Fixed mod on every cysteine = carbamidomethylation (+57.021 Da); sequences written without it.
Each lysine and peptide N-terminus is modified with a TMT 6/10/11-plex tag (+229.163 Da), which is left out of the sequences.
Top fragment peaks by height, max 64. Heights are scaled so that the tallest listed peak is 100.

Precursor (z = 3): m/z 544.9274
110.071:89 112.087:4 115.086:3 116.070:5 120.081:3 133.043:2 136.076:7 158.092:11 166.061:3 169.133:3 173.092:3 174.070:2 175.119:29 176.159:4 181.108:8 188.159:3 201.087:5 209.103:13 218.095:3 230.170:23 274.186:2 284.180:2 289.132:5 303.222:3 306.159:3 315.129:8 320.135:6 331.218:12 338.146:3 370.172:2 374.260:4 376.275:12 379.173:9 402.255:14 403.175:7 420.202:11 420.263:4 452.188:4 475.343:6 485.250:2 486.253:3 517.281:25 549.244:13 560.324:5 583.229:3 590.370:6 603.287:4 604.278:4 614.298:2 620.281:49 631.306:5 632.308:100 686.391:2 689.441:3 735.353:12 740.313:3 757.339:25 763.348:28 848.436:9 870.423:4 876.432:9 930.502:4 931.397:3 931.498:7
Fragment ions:
175.119,y1
306.159,y2
420.202,y3
549.244,y4
620.281,y5
757.339,y6
379.173,y6 2+
870.423,y7
331.218,b1
402.255,b2
517.281,b3
632.308,b4
763.348,b5
876.432,b6
158.092,y1-NH3
289.132,y2-NH3
403.175,y3-NH3
740.313,y6-NH3
370.172,y6-H2O 2+
614.298,b4-H2O
303.222,a1
374.260,a2
735.353,a5
848.436,a6
173.092,internal-AE-CO
181.108,internal-HA-CO
201.087,internal-AE
209.103,internal-HA
315.129,internal-AEN
320.135,internal-HAE-H2O
338.146,internal-HAE
452.188,internal-HAEN
110.071,H immonium
112.087,R-NH3 immonium
230.170,tag ion
Ranked matches: {"TAN[Deamidated]DMIHAENMR": "confident, 99%"}
Modified residues: deamidation on N3
Formula: C63[13C]4H110N19[15N]O23S2
Error: +0.3 ppm
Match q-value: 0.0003
Source protein: Moesin (MSN, P26038)
Position in protein: 539-550
Taxon: Homo sapiens
Order not fixed by the main ion series: none

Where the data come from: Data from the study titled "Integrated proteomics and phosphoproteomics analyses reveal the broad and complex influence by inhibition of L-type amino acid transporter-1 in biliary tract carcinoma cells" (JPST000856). The specimen is from Homo sapiens. Sample conditions: strain: KKU-213; material: biliary tract cancer cells; extract: whole proteome. Cleavage enzyme: trypsin. The experiment used Q Exactive as its mass spectrometer.